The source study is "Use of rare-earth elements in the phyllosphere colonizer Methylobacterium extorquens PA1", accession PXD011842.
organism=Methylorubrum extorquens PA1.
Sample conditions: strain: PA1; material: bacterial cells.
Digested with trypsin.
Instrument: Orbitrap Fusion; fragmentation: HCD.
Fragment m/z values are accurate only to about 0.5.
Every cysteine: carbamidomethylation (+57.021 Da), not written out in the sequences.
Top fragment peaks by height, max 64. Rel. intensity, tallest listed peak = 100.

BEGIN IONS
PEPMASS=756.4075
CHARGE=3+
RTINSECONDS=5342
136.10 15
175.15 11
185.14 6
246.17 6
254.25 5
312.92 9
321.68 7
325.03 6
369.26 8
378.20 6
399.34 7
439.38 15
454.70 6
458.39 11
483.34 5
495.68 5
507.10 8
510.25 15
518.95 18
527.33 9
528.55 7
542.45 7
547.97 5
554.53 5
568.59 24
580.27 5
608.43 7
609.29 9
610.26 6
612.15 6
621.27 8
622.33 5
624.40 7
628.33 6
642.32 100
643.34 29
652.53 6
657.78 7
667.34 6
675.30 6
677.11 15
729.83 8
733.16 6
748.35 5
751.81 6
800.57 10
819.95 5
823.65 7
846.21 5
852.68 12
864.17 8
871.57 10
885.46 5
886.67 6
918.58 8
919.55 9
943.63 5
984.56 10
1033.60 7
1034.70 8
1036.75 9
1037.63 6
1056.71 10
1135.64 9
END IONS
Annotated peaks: 642.32: y6, 643.34: y6 iso1, 568.59: b11 2+, 518.95: b10 2+, 136.10: immonium Y, 458.39: y4, 175.15: y1, 984.56: y18 2+, 312.92: b6 2+, 527.33: b5, 1036.75: b10, 1135.64: b11, 918.58: y8, 369.26: b7 2+, 399.34: b4, 624.40: b6, 321.68: y6 2+, 1033.60: y9, 378.20: y7 2+, 1037.63: b10 iso1, 483.34: b9 2+
Likeliest peptide: NKGVQPLLDAVVDYLPSPADR (0.99)
Modified residues: none | Chemical formula: C101H163N27O32 | Theoretical neutral mass: 2266.1957 Da | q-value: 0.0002 | Source protein: Elongation factor G (fusA, A9W4P8) | Location: 265-285